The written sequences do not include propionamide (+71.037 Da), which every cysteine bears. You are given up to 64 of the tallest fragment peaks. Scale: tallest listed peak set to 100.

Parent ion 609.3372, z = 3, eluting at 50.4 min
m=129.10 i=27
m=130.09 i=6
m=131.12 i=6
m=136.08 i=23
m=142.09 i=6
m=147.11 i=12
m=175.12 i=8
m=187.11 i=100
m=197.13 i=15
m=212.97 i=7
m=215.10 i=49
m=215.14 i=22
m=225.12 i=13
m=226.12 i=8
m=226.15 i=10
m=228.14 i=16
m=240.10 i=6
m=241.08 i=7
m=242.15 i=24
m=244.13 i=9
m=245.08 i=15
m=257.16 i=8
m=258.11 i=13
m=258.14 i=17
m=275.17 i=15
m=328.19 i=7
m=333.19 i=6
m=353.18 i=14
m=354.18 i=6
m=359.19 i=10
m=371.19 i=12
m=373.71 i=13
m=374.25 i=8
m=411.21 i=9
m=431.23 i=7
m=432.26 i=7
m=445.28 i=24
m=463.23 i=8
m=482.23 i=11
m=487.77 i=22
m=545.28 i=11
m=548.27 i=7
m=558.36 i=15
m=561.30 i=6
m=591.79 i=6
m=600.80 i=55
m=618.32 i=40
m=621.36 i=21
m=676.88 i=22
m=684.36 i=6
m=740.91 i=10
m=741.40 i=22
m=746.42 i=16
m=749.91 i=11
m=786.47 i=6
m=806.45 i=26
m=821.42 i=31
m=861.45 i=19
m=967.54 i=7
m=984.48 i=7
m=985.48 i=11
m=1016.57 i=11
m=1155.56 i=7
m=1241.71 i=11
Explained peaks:
147.11 y1 +K
275.17 y2 +Q
445.28 y4 +AV
558.36 y5 +I
786.47 y7 +DI
1016.57 y9 +TE
1241.71 y11 +PK
621.36 y11^2
749.91 y13^2 +QE
806.45 y14^2 +L
215.10 b2 +DV
328.19 b3 +L
1155.56 b10
129.10 y1-H2O
130.09 y1-NH3
257.16 y2-H2O
258.14 y2-NH3
676.88 y12-H2O^2
740.91 y13-H2O^2
741.40 y13-NH3^2
187.11 a2
226.15 int(PK)
228.14 int(VQ)
240.10 int(QE-H2O)
242.15 int(LQ)
245.08 int(ED)
258.11 int(QE)
684.36 int(PKTEDI)
What it could be:
1. DVLQEPKTEDIIAVQK, 99%
Modifications: none; Molecular formula: C80H136N20O28; Precursor error: +3.5 ppm; Intensity explained: 52%; Backbone bonds with an ion: 10 of 15; Protein's organism: Bos taurus; Observed mass: 1824.990 Da; Order not fixed by the main ion series: D1-V2, Q4-E5, P6-K7, T8-E9, A13-V14
Probably mixed in: ELQELVQYPVEHPDK (3+, m/z 608.64): y3 359.19, b3 371.19, y7 821.42, y8 984.48

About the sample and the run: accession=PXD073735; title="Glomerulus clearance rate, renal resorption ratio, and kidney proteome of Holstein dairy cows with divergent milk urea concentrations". The analysed material came from Bos taurus. Sample details: strain: German Holstein; material: kidney cortex and medulla; medium: total mixed ration, 15% crude protein. Digest: trypsin. Instrument | Q Exactive HF.